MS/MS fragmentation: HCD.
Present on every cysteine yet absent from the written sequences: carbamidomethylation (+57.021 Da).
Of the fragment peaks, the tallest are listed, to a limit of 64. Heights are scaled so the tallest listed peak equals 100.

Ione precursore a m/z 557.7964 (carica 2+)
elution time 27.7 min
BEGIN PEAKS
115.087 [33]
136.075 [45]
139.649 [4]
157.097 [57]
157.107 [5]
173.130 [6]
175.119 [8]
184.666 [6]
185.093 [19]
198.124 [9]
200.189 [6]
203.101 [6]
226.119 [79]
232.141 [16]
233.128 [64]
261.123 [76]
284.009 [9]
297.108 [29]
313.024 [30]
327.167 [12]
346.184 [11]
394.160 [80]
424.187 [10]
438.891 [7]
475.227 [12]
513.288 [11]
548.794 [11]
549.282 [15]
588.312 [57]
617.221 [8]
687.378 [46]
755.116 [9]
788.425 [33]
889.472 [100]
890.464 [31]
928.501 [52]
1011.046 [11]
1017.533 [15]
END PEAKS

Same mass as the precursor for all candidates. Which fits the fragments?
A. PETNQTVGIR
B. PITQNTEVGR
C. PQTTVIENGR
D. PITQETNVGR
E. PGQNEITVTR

Option C. The b and y ions that match come to 2 for A, 3 for B, 11 for C, 3 for D and 2 for E.

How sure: 0.99
Assignments: 175.119 = y1, 232.141 = y2, 346.184 = y3, 475.227 = y4, 588.312 = y5, 687.378 = y6, 788.425 = y7, 889.472 = y8, 1017.533 = y9, 226.119 = b2, 327.167 = b3, 157.107 = y1-H2O, 198.124 = a2, 548.794 = precursor-H2O²⁺, 549.282 = precursor-NH3²⁺, 185.093 = int. TT-H2O, 203.101 = int. TT